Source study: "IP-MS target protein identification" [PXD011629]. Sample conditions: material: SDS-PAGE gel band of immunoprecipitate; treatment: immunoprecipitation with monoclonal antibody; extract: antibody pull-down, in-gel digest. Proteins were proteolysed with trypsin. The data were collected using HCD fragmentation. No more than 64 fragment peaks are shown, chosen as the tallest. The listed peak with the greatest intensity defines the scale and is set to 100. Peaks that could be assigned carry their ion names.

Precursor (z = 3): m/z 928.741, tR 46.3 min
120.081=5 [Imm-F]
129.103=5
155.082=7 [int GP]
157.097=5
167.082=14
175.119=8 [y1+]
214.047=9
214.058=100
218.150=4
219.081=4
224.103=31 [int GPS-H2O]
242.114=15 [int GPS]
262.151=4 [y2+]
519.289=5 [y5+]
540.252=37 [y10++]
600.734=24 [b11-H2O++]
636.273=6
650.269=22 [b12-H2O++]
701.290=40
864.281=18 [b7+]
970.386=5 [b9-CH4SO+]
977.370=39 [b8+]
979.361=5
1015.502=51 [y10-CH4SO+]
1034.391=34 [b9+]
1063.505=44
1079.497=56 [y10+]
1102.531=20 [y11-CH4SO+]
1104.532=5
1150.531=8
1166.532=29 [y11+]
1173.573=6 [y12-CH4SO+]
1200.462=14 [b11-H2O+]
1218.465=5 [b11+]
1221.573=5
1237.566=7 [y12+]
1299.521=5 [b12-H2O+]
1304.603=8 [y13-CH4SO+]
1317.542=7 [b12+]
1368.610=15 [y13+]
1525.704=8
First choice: SM(+15.99)DHFDDIGPSVVMASPGMM(+15.99)QSGLSR
Certainty: 0.50
Other candidates: SM(+15.99)DHFDDIGPSVVMASPGM(+15.99)MQSGLSR (0.40)